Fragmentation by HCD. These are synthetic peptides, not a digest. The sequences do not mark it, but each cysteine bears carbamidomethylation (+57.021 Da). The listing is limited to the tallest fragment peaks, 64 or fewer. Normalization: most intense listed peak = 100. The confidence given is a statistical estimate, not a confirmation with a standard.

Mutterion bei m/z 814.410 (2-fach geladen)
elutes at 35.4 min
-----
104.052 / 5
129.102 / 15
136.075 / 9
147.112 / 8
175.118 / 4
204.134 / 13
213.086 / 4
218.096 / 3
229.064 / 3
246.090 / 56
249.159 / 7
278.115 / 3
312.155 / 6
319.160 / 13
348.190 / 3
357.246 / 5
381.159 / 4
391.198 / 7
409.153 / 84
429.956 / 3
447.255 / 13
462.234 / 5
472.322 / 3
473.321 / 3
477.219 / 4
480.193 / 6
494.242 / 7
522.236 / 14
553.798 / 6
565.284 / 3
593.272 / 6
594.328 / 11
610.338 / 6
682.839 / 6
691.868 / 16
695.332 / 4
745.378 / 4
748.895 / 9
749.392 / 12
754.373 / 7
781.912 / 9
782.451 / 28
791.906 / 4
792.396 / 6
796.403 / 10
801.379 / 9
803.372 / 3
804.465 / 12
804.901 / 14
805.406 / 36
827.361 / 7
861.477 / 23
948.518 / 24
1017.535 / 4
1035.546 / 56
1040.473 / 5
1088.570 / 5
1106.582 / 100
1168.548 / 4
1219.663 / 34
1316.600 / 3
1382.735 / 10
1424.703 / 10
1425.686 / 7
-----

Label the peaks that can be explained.
147.112 y1 +K, 204.134 y2 +G, 319.160 y3 +D, 447.255 y4 +K, 594.328 y5 +F, 804.465 y7 +PL, 861.477 y8 +G, 948.518 y9 +S, 1035.546 y10 +S, 1106.582 y11 +A, 553.798 y11++, 1219.663 y12 +I, 610.338 y12++, 1382.735 y13 +Y, 691.868 y13++, 748.895 y14++ +N, 246.090 b2 +MN, 409.153 b3 +Y, 522.236 b4 +I, 593.272 b5 +A, 1424.703 b13, 129.102 y1-H2O, 1017.535 y10-H2O, 1088.570 y11-H2O, 229.064 b2-NH3, 218.096 a2, 381.159 a3, 494.242 a4, 565.284 a5, 805.406 precursor-H2O++, 278.115 int NY, 348.190 int YIA, 391.198 int NYI, 462.234 int NYIA, 104.052 imm(M), 136.075 imm(Y), 749.392 y14++ isotope

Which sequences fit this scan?
MNYIASSGPLFKDGK (99%)